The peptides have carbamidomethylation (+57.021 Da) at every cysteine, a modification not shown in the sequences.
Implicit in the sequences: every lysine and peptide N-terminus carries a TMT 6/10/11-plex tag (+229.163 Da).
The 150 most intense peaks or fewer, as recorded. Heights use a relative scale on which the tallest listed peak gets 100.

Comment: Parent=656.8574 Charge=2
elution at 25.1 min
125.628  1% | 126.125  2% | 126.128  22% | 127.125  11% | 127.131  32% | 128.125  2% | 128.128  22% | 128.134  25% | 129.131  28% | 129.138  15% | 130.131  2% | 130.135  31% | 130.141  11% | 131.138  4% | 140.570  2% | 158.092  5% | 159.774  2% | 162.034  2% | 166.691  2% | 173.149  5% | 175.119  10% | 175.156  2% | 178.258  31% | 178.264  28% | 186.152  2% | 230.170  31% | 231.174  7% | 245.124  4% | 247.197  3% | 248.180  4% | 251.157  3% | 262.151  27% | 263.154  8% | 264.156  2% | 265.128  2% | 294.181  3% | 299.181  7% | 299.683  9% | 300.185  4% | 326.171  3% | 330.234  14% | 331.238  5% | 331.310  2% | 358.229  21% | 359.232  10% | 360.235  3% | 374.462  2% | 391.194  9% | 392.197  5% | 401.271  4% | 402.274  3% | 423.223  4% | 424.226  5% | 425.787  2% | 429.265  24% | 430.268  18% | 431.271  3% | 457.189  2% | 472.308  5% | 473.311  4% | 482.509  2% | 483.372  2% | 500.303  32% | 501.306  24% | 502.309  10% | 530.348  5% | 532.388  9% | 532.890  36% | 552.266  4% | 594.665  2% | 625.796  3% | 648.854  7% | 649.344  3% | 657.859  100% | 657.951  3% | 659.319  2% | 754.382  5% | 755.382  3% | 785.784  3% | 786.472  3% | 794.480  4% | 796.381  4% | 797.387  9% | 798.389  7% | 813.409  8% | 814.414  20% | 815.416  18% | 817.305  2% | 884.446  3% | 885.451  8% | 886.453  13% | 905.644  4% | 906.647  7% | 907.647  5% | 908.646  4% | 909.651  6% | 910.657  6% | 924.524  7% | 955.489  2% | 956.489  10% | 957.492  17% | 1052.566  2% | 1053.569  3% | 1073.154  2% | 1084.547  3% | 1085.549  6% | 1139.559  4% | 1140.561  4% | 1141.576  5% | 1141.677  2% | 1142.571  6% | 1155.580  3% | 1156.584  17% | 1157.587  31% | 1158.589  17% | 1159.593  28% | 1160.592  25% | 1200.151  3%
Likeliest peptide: QAAPPVEESR - 99%
Molecular formula: C53[13C]4H94N15[15N]O19
Precursor error: +1.3 ppm
Share of listed intensity explained: 40%
Backbone bonds with an ion: 6 of 9
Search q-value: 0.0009
Assigned peaks:
m/z 175.119: y1 +R
m/z 262.151: y2 +S
m/z 391.194: y3 +E
m/z 813.409: y7
m/z 884.446: y8 +A
m/z 955.489: y9 +A
m/z 358.229: b1 +Q
m/z 429.265: b2 +A
m/z 500.303: b3 +A
m/z 158.092: y1-NH3
m/z 245.124: y2-NH3
m/z 796.381: y7-NH3
m/z 330.234: a1
m/z 401.271: a2
m/z 472.308: a3
m/z 294.181: internal PPV
m/z 326.171: internal PVE
m/z 423.223: internal PPVE
m/z 552.266: internal PPVEE
m/z 230.170: intact tag
m/z 126.125: tag reporter
m/z 126.128: tag reporter
m/z 127.125: tag reporter
m/z 127.131: tag reporter
m/z 128.125: tag reporter
m/z 128.128: tag reporter
m/z 128.134: tag reporter
m/z 129.131: tag reporter
m/z 129.138: tag reporter
m/z 130.131: tag reporter
m/z 130.135: tag reporter
m/z 130.141: tag reporter
m/z 131.138: tag reporter
m/z 231.174: intact tag iso1
m/z 263.154: y2 iso1
m/z 264.156: y2 iso2
m/z 331.238: a1 iso1
m/z 359.232: b1 iso1
m/z 360.235: b1 iso2
m/z 473.311: a3 iso1

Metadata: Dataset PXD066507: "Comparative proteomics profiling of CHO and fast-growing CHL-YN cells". Sample: Cricetulus griseus. Recorded for this sample: tmt channels: CHO-K1-IgG cells, CHL-YN-IgG cells, lung tissue (triplicates); fraction: 23. Proteolysis: trypsin. Precursors were fragmented using HCD; instrument: Orbitrap Fusion Lumos.